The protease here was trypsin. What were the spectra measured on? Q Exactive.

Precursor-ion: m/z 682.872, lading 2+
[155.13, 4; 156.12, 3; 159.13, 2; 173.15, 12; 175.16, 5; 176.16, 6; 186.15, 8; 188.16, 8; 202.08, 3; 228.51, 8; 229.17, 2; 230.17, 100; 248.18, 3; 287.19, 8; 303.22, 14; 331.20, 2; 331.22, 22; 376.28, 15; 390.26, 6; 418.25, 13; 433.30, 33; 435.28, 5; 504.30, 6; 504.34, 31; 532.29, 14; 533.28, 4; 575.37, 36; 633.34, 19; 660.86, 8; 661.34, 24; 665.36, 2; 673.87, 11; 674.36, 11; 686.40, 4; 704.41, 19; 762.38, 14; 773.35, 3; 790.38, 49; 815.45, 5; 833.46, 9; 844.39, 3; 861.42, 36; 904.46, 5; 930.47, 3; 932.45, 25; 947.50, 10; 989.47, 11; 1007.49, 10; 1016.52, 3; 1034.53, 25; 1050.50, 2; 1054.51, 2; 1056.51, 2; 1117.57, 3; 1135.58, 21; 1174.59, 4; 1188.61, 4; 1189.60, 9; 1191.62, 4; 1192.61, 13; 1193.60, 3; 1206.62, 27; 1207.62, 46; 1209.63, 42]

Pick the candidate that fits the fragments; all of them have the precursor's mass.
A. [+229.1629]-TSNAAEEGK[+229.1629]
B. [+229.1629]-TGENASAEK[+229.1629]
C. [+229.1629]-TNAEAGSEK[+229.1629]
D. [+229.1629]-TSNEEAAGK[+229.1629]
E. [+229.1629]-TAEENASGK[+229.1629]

Option D. b and y ion matches: 11 for A, 4 for B, 4 for C, 16 for D and 6 for E.

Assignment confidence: 99%
Explained peaks:
* 202.08 = int. SN
* 230.17 = whole tag
* 303.22 = a(1)
* 331.22 = b(1)
* 376.28 = y(1)
* 390.26 = a(2)
* 418.25 = b(2)
* 433.30 = y(2)
* 504.30 = a(3)
* 504.34 = y(3)
* 532.29 = b(3)
* 575.37 = y(4)
* 633.34 = a(4)
* 661.34 = b(4)
* 673.87 = p-H2O++
* 674.36 = p-NH3++
* 686.40 = y(5)-H2O
* 704.41 = y(5)
* 762.38 = a(5)
* 773.35 = b(5)-NH3
* 790.38 = b(5)
* 815.45 = y(6)-H2O
* 833.46 = y(6)
* 844.39 = b(6)-NH3
* 861.42 = b(6)
* 904.46 = a(7)
* 930.47 = y(7)-NH3
* 932.45 = b(7)
* 947.50 = y(7)
* 989.47 = b(8)
* 1016.52 = y(8)-H2O
* 1034.53 = y(8)